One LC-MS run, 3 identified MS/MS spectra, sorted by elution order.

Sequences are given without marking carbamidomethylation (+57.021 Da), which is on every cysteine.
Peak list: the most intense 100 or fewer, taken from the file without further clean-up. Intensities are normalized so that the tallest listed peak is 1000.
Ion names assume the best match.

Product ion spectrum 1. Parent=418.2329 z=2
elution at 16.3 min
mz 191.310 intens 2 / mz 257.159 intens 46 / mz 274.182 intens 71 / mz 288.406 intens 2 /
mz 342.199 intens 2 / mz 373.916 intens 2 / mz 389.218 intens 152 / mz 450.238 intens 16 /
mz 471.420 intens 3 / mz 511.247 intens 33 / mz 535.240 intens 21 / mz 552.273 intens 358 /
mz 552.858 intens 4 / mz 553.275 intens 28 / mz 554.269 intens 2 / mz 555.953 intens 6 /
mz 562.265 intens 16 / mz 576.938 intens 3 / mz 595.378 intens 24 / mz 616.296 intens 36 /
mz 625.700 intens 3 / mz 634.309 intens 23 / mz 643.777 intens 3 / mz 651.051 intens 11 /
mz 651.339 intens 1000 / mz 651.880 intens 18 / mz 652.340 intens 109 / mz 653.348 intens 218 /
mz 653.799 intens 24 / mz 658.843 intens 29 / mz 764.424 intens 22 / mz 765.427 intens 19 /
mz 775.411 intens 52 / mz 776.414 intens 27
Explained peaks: 257.16 (y2-NH3), 274.18 (y2), 389.22 (y3), 535.24 (y4-NH3), 552.27 (y4), 553.28 (y4 isotope), 634.31 (y5-NH3), 651.34 (y5), 652.34 (y5 isotope), 764.42 (y6), 765.43 (y6 isotope)
Likeliest peptide: AIVYDVR
Reliability: 99%
Measured neutral mass: 834.451 Da

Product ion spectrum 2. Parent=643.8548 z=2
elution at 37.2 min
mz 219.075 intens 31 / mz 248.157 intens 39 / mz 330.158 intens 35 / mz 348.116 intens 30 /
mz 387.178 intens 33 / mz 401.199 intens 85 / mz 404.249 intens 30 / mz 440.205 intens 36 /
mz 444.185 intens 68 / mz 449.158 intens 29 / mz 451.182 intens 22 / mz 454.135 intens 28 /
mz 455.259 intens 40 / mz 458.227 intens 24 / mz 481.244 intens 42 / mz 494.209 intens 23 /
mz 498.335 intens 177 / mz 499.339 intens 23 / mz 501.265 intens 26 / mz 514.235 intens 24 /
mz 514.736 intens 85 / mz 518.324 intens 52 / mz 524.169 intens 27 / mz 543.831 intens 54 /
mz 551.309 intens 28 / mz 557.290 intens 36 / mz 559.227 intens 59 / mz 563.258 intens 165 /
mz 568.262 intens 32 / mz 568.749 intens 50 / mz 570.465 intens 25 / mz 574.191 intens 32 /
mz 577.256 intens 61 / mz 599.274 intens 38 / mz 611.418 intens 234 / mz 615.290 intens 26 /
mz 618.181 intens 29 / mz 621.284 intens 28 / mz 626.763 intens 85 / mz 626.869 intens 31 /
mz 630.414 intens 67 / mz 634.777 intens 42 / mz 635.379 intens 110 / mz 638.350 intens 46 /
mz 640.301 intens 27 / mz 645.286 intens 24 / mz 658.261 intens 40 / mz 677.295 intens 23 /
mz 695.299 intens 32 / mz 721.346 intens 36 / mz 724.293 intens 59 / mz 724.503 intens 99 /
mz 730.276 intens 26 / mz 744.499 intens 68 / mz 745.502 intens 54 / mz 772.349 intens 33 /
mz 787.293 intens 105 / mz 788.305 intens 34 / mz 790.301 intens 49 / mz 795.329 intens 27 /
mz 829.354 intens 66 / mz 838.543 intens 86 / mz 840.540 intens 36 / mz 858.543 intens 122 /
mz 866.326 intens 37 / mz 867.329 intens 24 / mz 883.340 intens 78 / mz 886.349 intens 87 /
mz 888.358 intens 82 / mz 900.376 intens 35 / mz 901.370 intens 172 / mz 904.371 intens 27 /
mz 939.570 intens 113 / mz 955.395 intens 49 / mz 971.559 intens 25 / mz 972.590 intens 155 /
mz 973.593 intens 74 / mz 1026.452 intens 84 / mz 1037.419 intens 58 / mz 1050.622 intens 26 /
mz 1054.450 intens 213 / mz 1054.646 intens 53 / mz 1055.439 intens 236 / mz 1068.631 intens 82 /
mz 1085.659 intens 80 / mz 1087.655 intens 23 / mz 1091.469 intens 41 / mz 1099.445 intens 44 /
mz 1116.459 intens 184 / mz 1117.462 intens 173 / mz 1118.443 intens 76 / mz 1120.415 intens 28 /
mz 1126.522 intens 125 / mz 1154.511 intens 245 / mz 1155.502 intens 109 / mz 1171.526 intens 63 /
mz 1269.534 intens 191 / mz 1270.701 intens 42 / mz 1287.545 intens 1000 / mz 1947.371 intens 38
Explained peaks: 219.08 (b2), 348.12 (b3), 498.34 (y4), 499.34 (y4 isotope), 611.42 (y5), 724.50 (y6), 772.35 (b7-NH3), 838.54 (y7), 1050.62 (y9-H2O), 1068.63 (y9)
Likeliest peptide: SMETNLLPLLR
Reliability: 90%
Measured neutral mass: 1285.695 Da

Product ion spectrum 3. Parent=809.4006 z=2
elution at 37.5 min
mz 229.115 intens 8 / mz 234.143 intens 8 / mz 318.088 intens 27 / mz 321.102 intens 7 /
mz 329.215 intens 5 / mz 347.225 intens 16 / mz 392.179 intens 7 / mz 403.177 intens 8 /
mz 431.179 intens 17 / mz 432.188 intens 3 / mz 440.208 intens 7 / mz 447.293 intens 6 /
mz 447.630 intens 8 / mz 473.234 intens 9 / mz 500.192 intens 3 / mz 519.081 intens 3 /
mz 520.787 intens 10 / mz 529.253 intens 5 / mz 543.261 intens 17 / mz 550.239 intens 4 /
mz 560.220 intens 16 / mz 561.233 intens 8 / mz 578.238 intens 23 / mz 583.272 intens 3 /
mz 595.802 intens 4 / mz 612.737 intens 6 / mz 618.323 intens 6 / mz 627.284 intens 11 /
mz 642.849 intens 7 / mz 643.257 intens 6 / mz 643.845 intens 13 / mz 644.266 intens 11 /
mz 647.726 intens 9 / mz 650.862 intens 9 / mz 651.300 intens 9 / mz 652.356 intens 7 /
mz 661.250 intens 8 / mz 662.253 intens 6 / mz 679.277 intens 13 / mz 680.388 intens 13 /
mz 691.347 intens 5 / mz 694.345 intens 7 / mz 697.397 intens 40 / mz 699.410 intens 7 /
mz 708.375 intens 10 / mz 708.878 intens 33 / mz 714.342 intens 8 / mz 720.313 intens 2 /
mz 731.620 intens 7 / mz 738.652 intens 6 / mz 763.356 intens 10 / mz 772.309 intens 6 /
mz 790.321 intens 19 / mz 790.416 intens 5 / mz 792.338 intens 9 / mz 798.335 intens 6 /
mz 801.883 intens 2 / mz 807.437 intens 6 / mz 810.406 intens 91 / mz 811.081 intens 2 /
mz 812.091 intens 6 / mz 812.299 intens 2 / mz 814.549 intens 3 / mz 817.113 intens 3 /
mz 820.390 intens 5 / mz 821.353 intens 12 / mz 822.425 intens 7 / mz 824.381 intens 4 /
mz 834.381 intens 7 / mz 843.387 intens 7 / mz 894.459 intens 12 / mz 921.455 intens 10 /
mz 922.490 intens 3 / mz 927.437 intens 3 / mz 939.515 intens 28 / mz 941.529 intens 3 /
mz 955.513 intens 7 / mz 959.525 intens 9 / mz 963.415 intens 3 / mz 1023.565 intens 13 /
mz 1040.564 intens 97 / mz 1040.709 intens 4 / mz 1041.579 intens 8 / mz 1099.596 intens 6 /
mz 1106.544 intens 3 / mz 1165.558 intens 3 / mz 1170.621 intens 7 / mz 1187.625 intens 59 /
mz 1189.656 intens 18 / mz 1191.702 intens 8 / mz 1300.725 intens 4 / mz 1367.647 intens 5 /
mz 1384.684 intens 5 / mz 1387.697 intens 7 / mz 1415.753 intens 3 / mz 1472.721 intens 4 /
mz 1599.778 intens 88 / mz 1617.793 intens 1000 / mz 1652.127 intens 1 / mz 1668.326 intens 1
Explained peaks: 234.14 (y2), 318.09 (b3), 329.22 (y3-H2O), 347.23 (y3), 403.18 (a4), 431.18 (b4), 520.79 (y9++), 560.22 (b5-H2O), 578.24 (b5), 627.28 (b11-H2O++), 650.86 (y11++), 679.28 (b6), 697.40 (y6), 708.38 (y12++), 790.32 (b7-H2O), 922.49 (y8-NH3), 939.52 (y8), 1040.56 (y9), 1170.62 (y10-NH3), 1187.63 (y10), 1300.73 (y11), 1367.65 (b12-NH3), 1384.68 (b12), 1415.75 (y12), 1617.79 (precursor)
Likeliest peptide: SDDLFTEINHVLSK
Reliability: 90%
Measured neutral mass: 1616.787 Da

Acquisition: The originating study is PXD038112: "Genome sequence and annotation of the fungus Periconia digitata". Species of origin: Periconia digitata. Recorded for this sample: strain: Y3 (CNCM I-4278); material: mycelium. Proteins were digested with trypsin. Mass spectrometer: timsTOF Pro.